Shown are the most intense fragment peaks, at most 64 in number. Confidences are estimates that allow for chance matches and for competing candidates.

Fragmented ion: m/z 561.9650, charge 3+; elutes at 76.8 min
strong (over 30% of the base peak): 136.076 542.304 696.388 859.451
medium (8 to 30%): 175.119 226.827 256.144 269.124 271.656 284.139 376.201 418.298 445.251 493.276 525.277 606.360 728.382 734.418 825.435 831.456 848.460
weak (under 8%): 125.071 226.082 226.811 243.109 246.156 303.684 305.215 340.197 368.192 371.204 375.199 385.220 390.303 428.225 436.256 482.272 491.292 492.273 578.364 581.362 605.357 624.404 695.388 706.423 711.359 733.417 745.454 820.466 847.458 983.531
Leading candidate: (tmtpro)-LYDYPWPGNVR 0.99
Modified residues: a TMTpro tag on the N-terminus | Formula: C74[13C]7H115N17[15N]2O20 | Precursor error: -0.6 ppm | Bond coverage: 8 of 10 | Protein's organism: Bdellovibrio bacteriovorus | Neutral mass: 1682.873 Da | Stretches of unproven order: G8-V10
Fragment annotation:
136.076 → imm Y
175.119 → y1
256.144 → int(PW-CO)
269.124 → int(PGN)
271.656 → y5++
284.139 → int(PW)
305.215 → whole tag
368.192 → int(PGNV)
371.204 → y3-NH3
390.303 → a1
418.298 → b1
428.225 → y4-NH3
445.251 → y4
525.277 → y5-NH3
542.304 → y5
581.362 → b2
696.388 → b3
711.359 → y6-NH3
728.382 → y6
825.435 → y7
831.456 → a4
859.451 → b4

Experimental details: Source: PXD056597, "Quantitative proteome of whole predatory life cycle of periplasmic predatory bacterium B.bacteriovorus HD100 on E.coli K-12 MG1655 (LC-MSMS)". organism=Bdellovibrio bacteriovorus HD100. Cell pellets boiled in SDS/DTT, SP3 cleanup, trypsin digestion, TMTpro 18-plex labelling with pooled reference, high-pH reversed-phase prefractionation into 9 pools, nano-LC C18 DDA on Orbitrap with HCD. Recorded for this sample: strain: HD100 and K-12 MG1655; material: cell pellet; genotype: wild type; medium: Ca/HEPES buffer. The peptides result from digestion with trypsin. The data come from Orbitrap Fusion Lumos.